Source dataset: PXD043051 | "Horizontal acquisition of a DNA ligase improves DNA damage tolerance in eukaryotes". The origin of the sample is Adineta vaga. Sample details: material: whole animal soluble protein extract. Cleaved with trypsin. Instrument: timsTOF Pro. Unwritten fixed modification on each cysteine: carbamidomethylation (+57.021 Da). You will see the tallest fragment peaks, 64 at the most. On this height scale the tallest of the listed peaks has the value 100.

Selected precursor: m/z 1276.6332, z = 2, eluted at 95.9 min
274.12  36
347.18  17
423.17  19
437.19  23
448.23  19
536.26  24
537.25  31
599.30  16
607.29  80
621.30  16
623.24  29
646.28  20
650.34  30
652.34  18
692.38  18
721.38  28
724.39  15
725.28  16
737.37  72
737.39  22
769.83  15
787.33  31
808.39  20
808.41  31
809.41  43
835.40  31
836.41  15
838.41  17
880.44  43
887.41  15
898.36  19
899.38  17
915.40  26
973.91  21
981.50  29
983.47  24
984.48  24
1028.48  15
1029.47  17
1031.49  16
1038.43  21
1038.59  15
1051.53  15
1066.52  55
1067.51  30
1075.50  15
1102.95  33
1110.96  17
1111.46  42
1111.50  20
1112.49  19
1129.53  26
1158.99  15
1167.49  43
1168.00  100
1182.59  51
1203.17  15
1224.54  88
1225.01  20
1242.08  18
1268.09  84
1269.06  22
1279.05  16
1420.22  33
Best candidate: GPNNEQFGAITFPLPMNYLICR
Estimated confidence: 0.90
Mods: only the fixed ones
Elemental formula: C115H174N30O32S2
Mass error: +6.5 ppm
Intensity explained: 20%
Residues whose order the peaks leave open: G1-F7, G8-A9, F12-L14, P15-M16, Y18-L19, I20-R22
Identified fragments: y3 (448.23) | y5 (724.39) | y6 (838.41) | y8 (1066.52) | b7 (787.33) | b9 (915.40) | b10 (1028.48) | b11 (1129.53) | b6-NH3 (623.24) | b9-NH3 (898.36) | b11-H2O (1111.50) | b11-NH3 (1112.49) | p-NH3++ (1268.09)
Apparently also in the isolation window: LCYVALDFEQEMATAASSSSLEK (2+), giving b2 (274.12) | b3 (437.19) | b4 (536.26) | b5 (607.29) | y6 (650.34) | y7 (737.37) | b7 (835.40) | y11 (1051.53)